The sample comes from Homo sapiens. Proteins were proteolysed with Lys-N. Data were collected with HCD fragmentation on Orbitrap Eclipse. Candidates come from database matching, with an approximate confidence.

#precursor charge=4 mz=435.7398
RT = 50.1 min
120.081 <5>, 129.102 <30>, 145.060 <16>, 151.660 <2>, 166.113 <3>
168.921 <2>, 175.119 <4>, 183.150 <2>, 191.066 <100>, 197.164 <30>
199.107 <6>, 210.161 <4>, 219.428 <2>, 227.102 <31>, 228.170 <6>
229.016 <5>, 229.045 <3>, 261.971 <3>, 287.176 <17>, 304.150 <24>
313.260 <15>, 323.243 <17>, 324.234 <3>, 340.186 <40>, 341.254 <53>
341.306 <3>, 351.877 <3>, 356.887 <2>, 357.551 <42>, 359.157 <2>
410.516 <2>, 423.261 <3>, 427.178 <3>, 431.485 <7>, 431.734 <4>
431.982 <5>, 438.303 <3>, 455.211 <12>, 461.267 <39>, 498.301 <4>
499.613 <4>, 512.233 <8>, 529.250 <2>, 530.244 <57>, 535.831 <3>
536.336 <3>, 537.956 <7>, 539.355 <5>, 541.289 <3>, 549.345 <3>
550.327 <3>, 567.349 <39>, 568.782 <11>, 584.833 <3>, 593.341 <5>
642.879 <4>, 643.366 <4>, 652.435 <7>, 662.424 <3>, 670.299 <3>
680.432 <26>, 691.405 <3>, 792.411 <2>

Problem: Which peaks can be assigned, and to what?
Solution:
mz,ion
175.12,y1 +R
166.11,y2 2+ +R
287.18,y4 2+ +IE
535.83,y8 2+
357.55,y8 3+
593.34,y9 2+ +D
642.88,y10 2+ +V
691.41,y11 2+ +P
461.27,y11 3+
499.61,y12 3+ +D
537.96,y13 3+ +D
359.16,b3 +KDD
670.30,b6 +PVD
584.83,y9-NH3 2+
227.10,b2-NH3
431.49,precursor-NH3 4+
498.30,internal DLRL
431.73,precursor-NH3 4+ iso1
431.98,precursor-NH3 4+ iso2
536.34,y8 2+ iso1

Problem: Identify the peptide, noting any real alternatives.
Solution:
  KDDPVDLRLDIERR (confidence 99%)

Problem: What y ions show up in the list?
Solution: y1, y2, y4, y8, y9, y10, y11, y12 and y13.

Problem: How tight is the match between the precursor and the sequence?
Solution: That is an error of -1.4 ppm, since the calculated m/z is 435.7404.

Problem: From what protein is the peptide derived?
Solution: Thyroid hormone receptor-associated protein 3 (THRAP3, Q9Y2W1), residues 711 to 724.

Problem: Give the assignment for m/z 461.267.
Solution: Identity of m/z 461.267: y11 3+ - the last 11 residues (PVDLRLDIERR), charge 3+.